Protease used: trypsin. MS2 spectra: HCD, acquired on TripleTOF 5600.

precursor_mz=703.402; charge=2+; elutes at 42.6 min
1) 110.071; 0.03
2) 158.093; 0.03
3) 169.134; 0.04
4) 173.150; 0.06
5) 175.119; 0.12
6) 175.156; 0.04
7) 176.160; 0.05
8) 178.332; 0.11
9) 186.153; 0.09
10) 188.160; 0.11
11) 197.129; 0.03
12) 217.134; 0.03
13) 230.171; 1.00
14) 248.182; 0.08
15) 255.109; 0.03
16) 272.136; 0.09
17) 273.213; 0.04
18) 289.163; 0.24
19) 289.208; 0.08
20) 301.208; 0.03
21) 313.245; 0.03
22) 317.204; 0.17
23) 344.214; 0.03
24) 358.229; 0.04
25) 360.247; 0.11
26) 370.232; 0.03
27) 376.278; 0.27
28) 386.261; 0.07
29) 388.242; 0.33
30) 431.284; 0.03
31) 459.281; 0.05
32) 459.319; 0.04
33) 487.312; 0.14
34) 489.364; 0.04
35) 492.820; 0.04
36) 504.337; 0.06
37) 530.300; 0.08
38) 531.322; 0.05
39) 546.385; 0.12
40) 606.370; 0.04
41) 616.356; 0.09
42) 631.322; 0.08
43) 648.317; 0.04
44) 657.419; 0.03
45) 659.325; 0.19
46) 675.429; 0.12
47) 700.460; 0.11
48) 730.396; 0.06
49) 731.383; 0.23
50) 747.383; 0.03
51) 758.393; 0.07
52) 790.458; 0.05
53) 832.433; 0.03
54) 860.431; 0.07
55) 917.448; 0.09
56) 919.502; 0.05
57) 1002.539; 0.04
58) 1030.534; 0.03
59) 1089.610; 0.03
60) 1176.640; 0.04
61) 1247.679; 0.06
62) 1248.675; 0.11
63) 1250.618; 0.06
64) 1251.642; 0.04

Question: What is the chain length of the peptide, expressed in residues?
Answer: Length: 9 residues.

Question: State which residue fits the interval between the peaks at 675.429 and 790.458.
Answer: The interval measures 115.029 and matches aspartate (D), residue mass 115.027.

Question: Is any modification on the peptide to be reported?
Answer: Yes. Modification(s): a TMT 6/10/11-plex tag on the N-terminus and a TMT 6/10/11-plex tag on K9.

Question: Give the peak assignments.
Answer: y1 = 376.278 | y2 = 489.364 | y3 = 546.385 | y4 = 675.429 | y5 = 790.458 | y6 = 919.502 | y8 = 1089.610 | b1 = 317.204 | b2 = 388.242 | b3 = 487.312 | b4 = 616.356 | b5 = 731.383 | b6 = 860.431 | b7 = 917.448 | b8 = 1030.534 | y4-H2O = 657.419 | b2-H2O = 370.232 | a1 = 289.208 | a2 = 360.247 | a3 = 459.319 | a6 = 832.433 | a8 = 1002.539 | tag ion = 230.171

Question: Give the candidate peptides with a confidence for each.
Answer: [TMT6plex]-SAVEDEGLK[TMT6plex], confident, 99%

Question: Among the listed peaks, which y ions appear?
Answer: y1, y2, y3, y4, y5, y6 and y8.

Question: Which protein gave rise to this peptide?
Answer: Heat shock 70 kDa protein 1A (HSPA1A, P0DMV8), residues 551 to 559.

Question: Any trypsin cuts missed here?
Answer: Missed cleavages: none.